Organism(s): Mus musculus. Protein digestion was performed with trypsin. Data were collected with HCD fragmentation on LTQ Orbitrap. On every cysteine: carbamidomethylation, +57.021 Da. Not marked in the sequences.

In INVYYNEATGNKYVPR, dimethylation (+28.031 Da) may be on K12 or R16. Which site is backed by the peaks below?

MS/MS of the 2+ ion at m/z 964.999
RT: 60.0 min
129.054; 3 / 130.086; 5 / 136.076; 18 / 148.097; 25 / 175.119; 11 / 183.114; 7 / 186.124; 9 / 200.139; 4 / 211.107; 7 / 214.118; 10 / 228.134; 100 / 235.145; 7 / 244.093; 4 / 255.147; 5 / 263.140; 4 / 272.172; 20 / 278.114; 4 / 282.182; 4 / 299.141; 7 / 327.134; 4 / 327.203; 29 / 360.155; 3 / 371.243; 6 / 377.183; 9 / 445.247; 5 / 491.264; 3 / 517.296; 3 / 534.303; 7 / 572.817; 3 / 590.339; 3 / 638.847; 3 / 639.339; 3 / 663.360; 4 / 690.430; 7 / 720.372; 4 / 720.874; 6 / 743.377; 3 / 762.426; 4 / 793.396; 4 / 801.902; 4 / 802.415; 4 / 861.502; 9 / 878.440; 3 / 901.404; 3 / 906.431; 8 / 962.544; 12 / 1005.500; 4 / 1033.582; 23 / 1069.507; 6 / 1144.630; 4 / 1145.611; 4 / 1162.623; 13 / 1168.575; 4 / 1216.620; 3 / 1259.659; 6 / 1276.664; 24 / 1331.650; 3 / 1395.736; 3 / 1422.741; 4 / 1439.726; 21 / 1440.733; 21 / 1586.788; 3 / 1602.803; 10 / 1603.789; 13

Answer: K12 (INVYYNEATGNK[+28.0313]YVPR). What is seen for y(1)+ at 175.119, y(2)+ at 272.172 and y(4)+ at 534.303 fits K12 and does not fit R16.

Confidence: probable, 90%
Assignments: 228.134 -> b(2)+, 327.203 -> b(3)+, 1276.664 -> y(11)+, 1033.582 -> y(9)+, 1440.733 -> y(12)+ 13C, 1439.726 -> y(12)+, 272.172 -> y(2)+, 136.076 -> immonium Y, 1162.623 -> y(10)+, 962.544 -> y(8)+, 175.119 -> y(1)+, 214.118 -> int(NV), 1602.803 -> y(13)+, 861.502 -> y(7)+, 186.124 -> int(NV-CO), 377.183 -> int(NVY), 534.303 -> y(4)+, 690.430 -> y(5)+, 211.107 -> b(2)-NH3+, 299.141 -> int(YY-CO), 235.145 -> int(VY-CO), 371.243 -> y(3)+, 720.874 -> y(12)++ 13C, 255.147 -> y(2)-NH3+, 801.902 -> y(13)++, 200.139 -> a(2)+, 327.134 -> int(YY), 244.093 -> int(NE), 793.396 -> y(13)-NH3++, 263.140 -> int(VY), 278.114 -> int(YN), 1145.611 -> y(10)-NH3+, 1144.630 -> y(10)-H2O+, 720.372 -> y(12)++, 517.296 -> y(9)++, 491.264 -> int(GNK[+28.0313]Y), 572.817 -> y(10)-H2O++